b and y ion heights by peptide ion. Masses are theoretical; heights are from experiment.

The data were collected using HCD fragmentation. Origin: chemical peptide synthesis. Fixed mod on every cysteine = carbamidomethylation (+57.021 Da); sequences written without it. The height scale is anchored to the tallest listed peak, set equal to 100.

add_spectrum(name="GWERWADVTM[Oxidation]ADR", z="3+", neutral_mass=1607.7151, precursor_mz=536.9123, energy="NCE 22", peaks=[
    (175.119, 8, "y1+"),
    (244.108, 27, "b2+"),
    (254.613, 9, "y4++"),
    (290.146, 6, "y2+"),
    (305.137, 59, "y5++"),
    (354.671, 18, "y6++"),
    (361.183, 28, "y3+"),
    (373.151, 2, "b3+"),
    (393.688, 12, "b6++"),
    (412.184, 7, "y7++"),
    (447.703, 2, "y8++"),
    (451.201, 23, "b7++"),
    (500.735, 31, "b8++"),
    (508.218, 60, "y4+"),
    (529.252, 11, "b4+"),
    (540.743, 2, "y9++"),
    (551.259, 23, "b9++"),
    (609.266, 100, "y5+"),
    (618.793, 12, "y10++"),
    (624.777, 7, "b10++"),
    (683.314, 84, "y11++"),
    (708.334, 13, "y6+"),
    (715.331, 6, "b5+"),
    (717.809, 2, "b12++"),
    (786.368, 12, "b6+"),
    (823.361, 20, "y7+"),
    (894.399, 2, "y8+"),
    (901.395, 44, "b7+"),
    (1000.464, 24, "b8+"),
    (1101.511, 3, "b9+")
])

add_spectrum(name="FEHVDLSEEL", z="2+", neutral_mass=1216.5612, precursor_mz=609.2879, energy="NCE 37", peaks=[
    (132.102, 71, "y1+"),
    (261.145, 5, "y2+"),
    (414.177, 100, "b3+"),
    (513.246, 21, "b4+"),
    (628.273, 63, "b5+"),
    (741.357, 27, "b6+"),
    (828.389, 15, "b7+"),
    (957.431, 8, "b8+")
])

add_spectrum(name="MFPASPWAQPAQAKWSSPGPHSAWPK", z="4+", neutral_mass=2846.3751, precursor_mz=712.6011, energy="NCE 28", peaks=[
    (147.113, 17, "y1+"),
    (244.166, 25, "y2+"),
    (279.116, 33, "b2+"),
    (376.169, 4, "b3+"),
    (430.245, 4, "y3+"),
    (488.754, 18, "y9++"),
    (534.238, 7, "b5+"),
    (588.314, 5, "y5+"),
    (611.313, 22, "y17+++"),
    (668.825, 14, "y12++"),
    (677.678, 10, "y19+++"),
    (732.873, 9, "y13++"),
    (739.704, 7, "y20+++"),
    (768.391, 12, "y14++"),
    (772.055, 100, "y21+++"),
    (801.066, 45, "y22+++"),
    (857.096, 36, "y24+++"),
    (879.447, 15, "y8+"),
    (916.466, 54, "y17++"),
    (976.500, 20, "y9+"),
    (980.495, 12, "y18++"),
    (1016.013, 14, "y19++"),
    (1150.564, 8, "y11+"),
    (1157.579, 16, "y21++"),
    (1336.643, 7, "y12+")
])

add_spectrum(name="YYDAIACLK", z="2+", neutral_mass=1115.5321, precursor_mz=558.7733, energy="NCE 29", peaks=[
    (147.113, 3, "y1+"),
    (260.197, 5, "y2+"),
    (302.678, 1, "y5++"),
    (327.134, 17, "b2+"),
    (420.228, 12, "y3+"),
    (442.161, 19, "b3+"),
    (477.242, 1, "y8++"),
    (491.265, 30, "y4+"),
    (513.198, 5, "b4+"),
    (604.349, 18, "y5+"),
    (626.282, 1, "b5+"),
    (675.386, 24, "y6+"),
    (697.319, 1, "b6+"),
    (790.413, 100, "y7+"),
    (857.350, 1, "b7+"),
    (953.476, 21, "y8+")
])

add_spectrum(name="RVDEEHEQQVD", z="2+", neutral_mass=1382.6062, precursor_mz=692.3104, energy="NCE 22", peaks=[
    (134.045, 1, "y1+"),
    (233.113, 1, "y2+"),
    (256.177, 1, "b2+"),
    (361.172, 5, "y3+"),
    (371.204, 4, "b3+"),
    (489.230, 4, "y4+"),
    (500.246, 2, "b4+"),
    (512.228, 3, "b8++"),
    (576.257, 48, "b9++"),
    (618.273, 3, "y5+"),
    (625.792, 100, "b10++"),
    (629.289, 3, "b5+"),
    (755.332, 2, "y6+"),
    (766.348, 5, "b6+"),
    (884.374, 1, "y7+"),
    (895.390, 5, "b7+"),
    (1013.417, 2, "y8+"),
    (1023.449, 6, "b8+"),
    (1151.508, 1, "b9+")
])

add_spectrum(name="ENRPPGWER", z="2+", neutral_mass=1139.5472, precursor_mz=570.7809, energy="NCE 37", peaks=[
    (175.119, 75, "y1+"),
    (244.093, 4, "b2+"),
    (304.162, 3, "y2+"),
    (322.661, 5, "y5++"),
    (371.188, 27, "y6++"),
    (400.194, 37, "b3+"),
    (449.238, 8, "y7++"),
    (490.241, 4, "y3+"),
    (497.247, 4, "b4+"),
    (506.260, 48, "y8++"),
    (547.262, 9, "y4+"),
    (644.315, 32, "y5+"),
    (651.321, 9, "b6+"),
    (741.368, 100, "y6+"),
    (837.400, 12, "b7+"),
    (966.443, 19, "b8+")
])

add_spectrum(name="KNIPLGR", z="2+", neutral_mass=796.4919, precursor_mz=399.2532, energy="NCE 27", peaks=[
    (175.119, 9, "y1+"),
    (221.642, 2, "y4++"),
    (243.145, 7, "b2+"),
    (345.224, 2, "y3+"),
    (356.229, 13, "b3+"),
    (442.277, 100, "y4+"),
    (555.361, 33, "y5+"),
    (669.404, 66, "y6+")
])

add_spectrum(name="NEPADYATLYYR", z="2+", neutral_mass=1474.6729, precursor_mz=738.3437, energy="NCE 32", peaks=[
    (175.119, 13, "y1+"),
    (244.093, 28, "b2+"),
    (338.182, 12, "y2+"),
    (341.146, 7, "b3+"),
    (412.183, 1, "b4+"),
    (501.246, 21, "y3+"),
    (527.210, 1, "b5+"),
    (614.330, 19, "y4+"),
    (616.801, 41, "y10++"),
    (690.273, 1, "b6+"),
    (715.377, 49, "y5+"),
    (786.414, 61, "y6+"),
    (949.478, 62, "y7+"),
    (1064.505, 71, "y8+"),
    (1135.542, 49, "y9+"),
    (1232.595, 100, "y10+"),
    (1361.637, 1, "y11+")
])

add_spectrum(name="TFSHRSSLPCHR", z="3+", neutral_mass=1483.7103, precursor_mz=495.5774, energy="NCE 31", peaks=[
    (175.119, 7, "y1+"),
    (249.123, 7, "b2+"),
    (285.134, 13, "y4++"),
    (312.178, 2, "y2+"),
    (315.161, 1, "b5++"),
    (336.155, 1, "b3+"),
    (341.676, 1, "y5++"),
    (358.677, 1, "b6++"),
    (402.193, 6, "b7++"),
    (458.735, 4, "b8++"),
    (472.209, 5, "y3+"),
    (473.214, 1, "b4+"),
    (506.759, 4, "y8++"),
    (507.262, 2, "b9++"),
    (569.261, 31, "y4+"),
    (575.288, 11, "y9++"),
    (587.277, 1, "b10++"),
    (618.804, 100, "y10++"),
    (629.315, 1, "b5+"),
    (682.345, 2, "y5+"),
    (692.339, 16, "y11++"),
    (769.377, 2, "y6+"),
    (803.379, 3, "b7+"),
    (856.409, 2, "y7+"),
    (916.464, 4, "b8+")
])